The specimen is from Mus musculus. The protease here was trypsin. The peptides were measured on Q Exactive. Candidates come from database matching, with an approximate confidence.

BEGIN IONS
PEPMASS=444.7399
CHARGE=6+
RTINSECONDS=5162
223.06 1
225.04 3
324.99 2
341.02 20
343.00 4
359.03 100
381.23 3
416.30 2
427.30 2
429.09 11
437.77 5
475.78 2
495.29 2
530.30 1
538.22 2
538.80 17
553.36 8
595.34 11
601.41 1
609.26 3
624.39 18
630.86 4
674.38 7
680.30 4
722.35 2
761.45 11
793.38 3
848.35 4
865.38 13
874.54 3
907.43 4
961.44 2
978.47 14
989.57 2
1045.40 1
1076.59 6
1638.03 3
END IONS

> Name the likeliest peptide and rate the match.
{"ANAAGHLDDLPGALSALSDLHAHKLR": "almost certain"}

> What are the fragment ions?
y3 (416.30) | y4 (553.36) | y5 (624.39) | y6 (761.45) | y6++ (381.23) | y7 (874.54) | y7++ (437.77) | y8 (989.57) | y8++ (495.29) | y9 (1076.59) | y9++ (538.80) | y10++ (595.34) | y11++ (630.86) | y12++ (674.38) | y15+++ (530.30) | b9 (865.38) | b10 (978.47) | b9-NH3 (848.35) | b10-NH3 (961.44)

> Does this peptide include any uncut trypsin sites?
1 missed: after K24.

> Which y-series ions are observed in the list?
y3, y4, y5, y6, y7, y8, y9, y10, y11, y12 and y15.

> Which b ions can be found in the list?
b9 and b10.

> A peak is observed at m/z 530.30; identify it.
m/z 530.30 = y15+++; the last 15 residues (GALSALSDLHAHKLR), charge 3+.